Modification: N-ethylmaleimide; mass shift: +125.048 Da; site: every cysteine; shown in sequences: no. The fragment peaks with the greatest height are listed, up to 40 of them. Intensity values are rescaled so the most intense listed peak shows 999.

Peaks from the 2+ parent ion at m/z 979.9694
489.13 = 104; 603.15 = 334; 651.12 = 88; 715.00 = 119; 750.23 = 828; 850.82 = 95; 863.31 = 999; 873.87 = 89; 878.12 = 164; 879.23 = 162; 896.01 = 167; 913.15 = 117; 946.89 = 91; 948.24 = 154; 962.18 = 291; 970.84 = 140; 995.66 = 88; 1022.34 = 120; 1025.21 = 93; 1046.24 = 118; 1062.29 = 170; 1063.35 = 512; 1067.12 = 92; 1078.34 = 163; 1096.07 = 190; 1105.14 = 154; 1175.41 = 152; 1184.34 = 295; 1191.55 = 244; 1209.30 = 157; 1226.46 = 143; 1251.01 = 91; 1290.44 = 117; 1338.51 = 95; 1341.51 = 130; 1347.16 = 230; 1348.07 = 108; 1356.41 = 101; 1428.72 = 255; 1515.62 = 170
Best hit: EEANSSDYSIIFNTLQK, high
Chemical formula: C85H131N21O32 | Intensity explained: 55% | Backbone bonds with an ion: 9 of 16 | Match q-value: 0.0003 | Observed mass: 1957.924 Da | Stretches of unproven order: A3-N4, S9-I10, T14-K17
Assignments: y4 at 489.13; y5 at 603.15; b7-H2O or y12++ at 715.00; y6 at 750.23; y15++ at 850.82; y7 at 863.31; b8-H2O at 878.12; b8 at 896.01; precursor-H2O++ at 970.84; y9 at 1063.35; b10-H2O at 1078.34; b11 at 1209.30; y10 at 1226.46; y11 at 1341.51; b12 at 1356.41; y13 at 1515.62

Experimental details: Enzyme used for proteolysis: trypsin. Acquisition details: instrument Orbitrap Fusion Lumos, fragmentation CID. Fragment masses are of low resolution, good to about 0.5 m/z.